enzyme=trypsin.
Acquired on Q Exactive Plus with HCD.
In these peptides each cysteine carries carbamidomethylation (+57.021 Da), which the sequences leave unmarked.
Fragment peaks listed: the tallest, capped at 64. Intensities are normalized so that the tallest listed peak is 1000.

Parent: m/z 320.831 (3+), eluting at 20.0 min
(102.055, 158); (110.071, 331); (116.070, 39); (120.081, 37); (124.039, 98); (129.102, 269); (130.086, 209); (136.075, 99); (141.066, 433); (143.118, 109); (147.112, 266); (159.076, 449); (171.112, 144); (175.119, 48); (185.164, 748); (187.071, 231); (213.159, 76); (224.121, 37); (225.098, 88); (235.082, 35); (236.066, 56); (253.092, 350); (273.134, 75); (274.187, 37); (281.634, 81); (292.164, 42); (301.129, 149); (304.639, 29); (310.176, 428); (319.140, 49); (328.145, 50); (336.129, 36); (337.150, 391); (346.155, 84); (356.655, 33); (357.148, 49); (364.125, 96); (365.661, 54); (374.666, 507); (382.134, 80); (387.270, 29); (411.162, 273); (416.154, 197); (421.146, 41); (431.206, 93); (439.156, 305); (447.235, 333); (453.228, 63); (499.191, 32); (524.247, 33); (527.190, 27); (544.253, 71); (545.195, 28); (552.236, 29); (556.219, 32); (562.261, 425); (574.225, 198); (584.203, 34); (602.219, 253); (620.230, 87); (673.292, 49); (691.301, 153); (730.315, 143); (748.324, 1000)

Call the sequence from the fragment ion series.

The precursor at m/z 320.831 with charge 3+ has a neutral mass of 959.471 Da.

For the y series, read from the C-terminus and start from water plus a proton (19.018):
y1 147.112: +128.094 = K
y2 310.176: +163.064 = Y
y3 447.235: +137.059 = H
y4 562.261: +115.026 = D
y5 691.301: +129.040 = E
y6 748.324: +57.023 = G
From the end of the y ladder to the whole peptide (MH+): 212.15 = a gap that could be L/I + V

Combined: [gap 212.15]GEDHYK. These steps give only the mass of each gap.

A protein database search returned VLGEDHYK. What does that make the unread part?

VL accounts for the 212.15 gap (calc. 212.152).
The peptide's calculated mass is 959.471 Da.

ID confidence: 99%
What each peak is:
immonium E	102.055
immonium H	110.071
y1-H2O	129.102
y1-NH3	130.086
immonium Y	136.075
LG-CO internal	143.118
y1	147.112
GE-CO internal	159.076
LG internal	171.112
a2	185.164
GE internal	187.071
b2	213.159
y3²⁺	224.121
DH-CO internal	225.098
DH internal	253.092
HY-CO internal	273.134
y4²⁺	281.634
y2-H2O	292.164
HY internal	301.129
y2	310.176
y5-H2O²⁺	337.150
y5²⁺	346.155
EDH-H2O internal	364.125
y6-H2O²⁺	365.661
y6²⁺	374.666
EDH internal	382.134
DHY internal	416.154
y7²⁺	431.206
GEDH internal	439.156
y3	447.235
y4-H2O	544.253
EDHY internal	545.195
y4	562.261
y5-H2O	673.292
y5	691.301
y6-H2O	730.315
y6	748.324